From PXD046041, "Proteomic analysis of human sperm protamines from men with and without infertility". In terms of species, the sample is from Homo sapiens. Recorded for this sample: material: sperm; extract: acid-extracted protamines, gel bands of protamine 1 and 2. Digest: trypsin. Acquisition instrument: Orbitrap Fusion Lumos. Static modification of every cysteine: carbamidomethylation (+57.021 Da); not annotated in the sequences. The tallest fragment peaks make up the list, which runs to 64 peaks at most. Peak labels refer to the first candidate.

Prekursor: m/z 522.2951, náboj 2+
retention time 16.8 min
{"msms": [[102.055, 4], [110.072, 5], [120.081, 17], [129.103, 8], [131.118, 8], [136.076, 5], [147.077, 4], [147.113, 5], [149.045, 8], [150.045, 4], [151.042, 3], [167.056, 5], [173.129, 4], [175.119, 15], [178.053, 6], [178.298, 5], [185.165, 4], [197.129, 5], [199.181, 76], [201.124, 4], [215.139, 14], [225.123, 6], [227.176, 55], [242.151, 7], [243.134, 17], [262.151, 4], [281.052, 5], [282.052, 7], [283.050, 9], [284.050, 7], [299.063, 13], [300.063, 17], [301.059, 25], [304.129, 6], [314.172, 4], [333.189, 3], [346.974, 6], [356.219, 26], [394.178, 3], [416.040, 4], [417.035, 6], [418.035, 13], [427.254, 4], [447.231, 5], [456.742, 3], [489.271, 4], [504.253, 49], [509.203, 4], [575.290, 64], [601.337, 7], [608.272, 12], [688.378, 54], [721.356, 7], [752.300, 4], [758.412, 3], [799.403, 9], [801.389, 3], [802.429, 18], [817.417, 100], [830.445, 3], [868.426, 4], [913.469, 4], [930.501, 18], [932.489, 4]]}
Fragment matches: 175.12 is y1; 262.15 is y2; 333.19 is y3; 447.23 is y4; 504.25 is y5; 575.29 is y6; 688.38 is y7; 817.42 is y8; 930.50 is y9; 227.18 is b2; 356.22 is b3; 799.40 is y8-H2O; 913.47 is y9-NH3; 199.18 is a2; 215.14 is internal LE-CO; 225.12 is internal LE-H2O; 242.15 is internal LAG; 243.13 is internal LE; 314.17 is internal ELA; 427.25 is internal LELA; 102.06 is Imm-E
Shortlist:
- ILELAGNASR, firm, 99%
Matched intensity: 64%; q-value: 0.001; Protein: Histone H2A type 1-A (H2AC1, Q96QV6); Species: Homo sapiens; Observed mass: 1042.576 Da; Order taken from the database: none